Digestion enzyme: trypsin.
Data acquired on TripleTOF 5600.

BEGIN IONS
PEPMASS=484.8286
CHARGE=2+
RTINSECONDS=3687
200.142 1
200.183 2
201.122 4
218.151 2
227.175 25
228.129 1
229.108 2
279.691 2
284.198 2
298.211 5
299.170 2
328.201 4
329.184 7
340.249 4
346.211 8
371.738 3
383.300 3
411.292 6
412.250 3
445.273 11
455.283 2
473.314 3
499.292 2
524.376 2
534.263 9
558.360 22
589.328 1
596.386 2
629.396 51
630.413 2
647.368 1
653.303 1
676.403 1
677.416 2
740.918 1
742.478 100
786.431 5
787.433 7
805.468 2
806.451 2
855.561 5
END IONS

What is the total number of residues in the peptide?
The peptide has 9 residues.

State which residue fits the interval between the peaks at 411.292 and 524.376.
Observed difference: 113.084. Matching residue: leucine or isoleucine (L/I). Residue mass: 113.084.

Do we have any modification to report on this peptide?
No, none.

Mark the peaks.
218.151	y2+ +AK
346.211	y3+ +Q
445.273	y4+ +V
558.360	y5+ +L
629.396	y6+ +A
742.478	y7+ +L
371.738	y7++
855.561	y8+ +L
227.175	b2+ +LL
411.292	b4+ +LA
524.376	b5+ +L
201.122	y2-NH3+
329.184	y3-NH3+
383.300	a4+
298.211	int. LLA
299.170	int. VQA

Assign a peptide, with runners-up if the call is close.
{"LLLALVQAK": "high"}